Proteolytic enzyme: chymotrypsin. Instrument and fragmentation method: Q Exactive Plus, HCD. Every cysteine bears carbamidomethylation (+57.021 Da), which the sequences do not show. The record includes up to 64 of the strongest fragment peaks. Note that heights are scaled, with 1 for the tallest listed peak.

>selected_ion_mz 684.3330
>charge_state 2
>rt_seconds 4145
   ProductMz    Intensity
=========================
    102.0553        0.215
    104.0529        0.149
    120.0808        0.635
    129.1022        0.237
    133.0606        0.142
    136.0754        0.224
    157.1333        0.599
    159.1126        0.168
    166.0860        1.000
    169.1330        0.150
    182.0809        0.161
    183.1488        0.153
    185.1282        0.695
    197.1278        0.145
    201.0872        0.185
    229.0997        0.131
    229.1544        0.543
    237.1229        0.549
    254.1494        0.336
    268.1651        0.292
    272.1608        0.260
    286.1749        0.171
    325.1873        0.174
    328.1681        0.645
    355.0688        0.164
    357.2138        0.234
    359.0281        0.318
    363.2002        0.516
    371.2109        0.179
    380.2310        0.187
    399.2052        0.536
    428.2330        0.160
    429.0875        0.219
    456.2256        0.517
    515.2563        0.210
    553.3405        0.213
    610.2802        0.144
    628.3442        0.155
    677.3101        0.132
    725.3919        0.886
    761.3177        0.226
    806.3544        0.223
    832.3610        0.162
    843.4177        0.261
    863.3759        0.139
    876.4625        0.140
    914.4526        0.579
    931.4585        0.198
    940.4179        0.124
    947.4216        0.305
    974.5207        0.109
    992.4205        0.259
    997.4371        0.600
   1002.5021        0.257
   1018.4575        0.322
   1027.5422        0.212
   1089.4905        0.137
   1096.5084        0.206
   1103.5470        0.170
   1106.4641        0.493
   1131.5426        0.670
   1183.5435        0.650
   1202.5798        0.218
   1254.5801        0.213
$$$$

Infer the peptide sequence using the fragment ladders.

Precursor neutral mass is 1366.651 Da (m/z 684.3330, charge state 2+).

y ions read from the C-terminal end; the starting point is water plus a proton (19.018):
y1 166.0860: +147.0682 = F
y2 237.1229: +71.0369 = A
y? 940.4179: +703.2950 = a gap that this step does not resolve
y? 997.4371: +57.0192 = G
y? 1096.5084: +99.0713 = V
y? 1183.5435: +87.0351 = S
y? 1254.5801: +71.0366 = A
Step from the last y ion to MH+: 113.08 = L/I

b series read N-terminus first; origin at a proton (1.007):
b2 185.1282: +184.1209 = a gap consistent with A + L/I
b3 272.1608: +87.0326 = S
b? 931.4585: +659.2977 = a gap that this step does not resolve
b? 1002.5021: +71.0436 = A
b? 1131.5426: +129.0405 = E
b? 1202.5798: +71.0372 = A
Step from the final b ion to the whole peptide (MH+ - H2O): 147.07 = F

Given the precursor mass, the b ion at 931.4585 and the y ion at 940.4179 break bonds that are 503.21 apart: a gap that this step does not resolve

From these steps alone: LASVG[503.21 Da]AEAF. Each L may be isoleucine.

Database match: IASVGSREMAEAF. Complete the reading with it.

The gap of 503.21 is SREM, calculated 503.216.
The whole peptide comes to 1366.655 Da, against 1366.651 measured.

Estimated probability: 99%
Fragment assignments: 102.0553 = immonium E, 104.0529 = immonium M, 120.0808 = immonium F, 157.1333 = a2+, 166.0860 = y1+, 185.1282 = b2+, 201.0872 = int AE, 237.1229 = y2+, 254.1494 = b3-H2O+, 272.1608 = b3+, 931.4585 = b9+, 940.4179 = y8+, 997.4371 = y9+, 1002.5021 = b10+, 1096.5084 = y10+, 1103.5470 = a11+, 1131.5426 = b11+, 1183.5435 = y11+, 1202.5798 = b12+, 1254.5801 = y12+